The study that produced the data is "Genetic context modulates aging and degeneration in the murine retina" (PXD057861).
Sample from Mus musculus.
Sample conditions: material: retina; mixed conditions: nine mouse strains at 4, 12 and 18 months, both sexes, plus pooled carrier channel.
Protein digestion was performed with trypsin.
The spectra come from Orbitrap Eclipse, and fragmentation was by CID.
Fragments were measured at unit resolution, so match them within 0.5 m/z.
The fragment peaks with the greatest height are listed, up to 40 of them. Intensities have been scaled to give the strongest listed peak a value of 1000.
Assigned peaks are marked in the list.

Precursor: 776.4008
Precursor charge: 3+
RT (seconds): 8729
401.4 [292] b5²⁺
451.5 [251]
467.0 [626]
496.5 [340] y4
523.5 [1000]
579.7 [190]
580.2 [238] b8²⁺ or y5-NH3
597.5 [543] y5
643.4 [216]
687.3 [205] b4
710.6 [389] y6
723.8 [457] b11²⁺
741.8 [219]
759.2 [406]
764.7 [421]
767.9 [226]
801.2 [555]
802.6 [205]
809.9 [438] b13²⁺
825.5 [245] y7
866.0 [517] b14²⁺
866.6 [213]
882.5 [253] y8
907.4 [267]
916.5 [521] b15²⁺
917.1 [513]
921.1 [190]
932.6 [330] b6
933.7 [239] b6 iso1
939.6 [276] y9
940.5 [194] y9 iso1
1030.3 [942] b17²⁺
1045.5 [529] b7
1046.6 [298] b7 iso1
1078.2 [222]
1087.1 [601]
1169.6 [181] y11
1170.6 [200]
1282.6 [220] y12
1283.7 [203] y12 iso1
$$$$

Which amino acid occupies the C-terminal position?
Histidine (H).

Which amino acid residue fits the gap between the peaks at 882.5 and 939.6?
The match is glycine (G): gap 57.1, residue mass 57.0.

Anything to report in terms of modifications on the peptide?
Yes, the following: a TMTpro tag on the N-terminus.

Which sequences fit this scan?
[TMTpro]-DGPLNMILDDGGDLTNLIH - near certain, 99%

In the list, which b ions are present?
b4, b5, b6, b7, b11, b13, b14, b15 and b17.

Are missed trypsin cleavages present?
Zero missed sites.

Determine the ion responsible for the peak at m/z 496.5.
m/z 496.5, ion y4, the last 4 residues (NLIH), charge 1+.